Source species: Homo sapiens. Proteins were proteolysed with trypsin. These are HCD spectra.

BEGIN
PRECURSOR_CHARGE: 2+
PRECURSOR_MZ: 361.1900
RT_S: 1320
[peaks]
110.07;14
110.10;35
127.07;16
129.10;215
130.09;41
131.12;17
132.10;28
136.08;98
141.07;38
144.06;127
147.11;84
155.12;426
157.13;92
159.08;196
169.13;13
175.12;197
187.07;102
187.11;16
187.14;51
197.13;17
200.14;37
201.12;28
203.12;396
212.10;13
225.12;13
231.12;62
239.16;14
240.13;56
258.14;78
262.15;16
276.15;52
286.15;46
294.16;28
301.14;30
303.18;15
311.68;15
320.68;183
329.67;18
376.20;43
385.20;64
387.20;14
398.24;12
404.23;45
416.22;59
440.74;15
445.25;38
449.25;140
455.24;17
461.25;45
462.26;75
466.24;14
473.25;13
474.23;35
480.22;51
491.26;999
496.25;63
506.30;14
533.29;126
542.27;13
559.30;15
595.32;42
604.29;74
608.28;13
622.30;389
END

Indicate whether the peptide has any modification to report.
None to report.

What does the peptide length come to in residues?
6 residues in total.

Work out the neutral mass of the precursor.
720.365 Da, where the mass equals 2 times (m/z − 1.00728).

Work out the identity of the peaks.
491.26 y4, 203.12 a2, 622.30 y5, 175.12 y1, 604.29 y5-H2O, 231.12 b2, 286.15 y2-NH3, 404.23 y3, 474.23 y4-NH3, 303.18 y2, 387.20 y3-NH3, 473.25 y4-H2O

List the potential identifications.
VMSTQR
Posterior probability: 90%
Other possibilities: none

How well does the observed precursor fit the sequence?
The expected m/z is 361.1867, making the error +9.1 ppm.

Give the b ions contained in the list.
b2.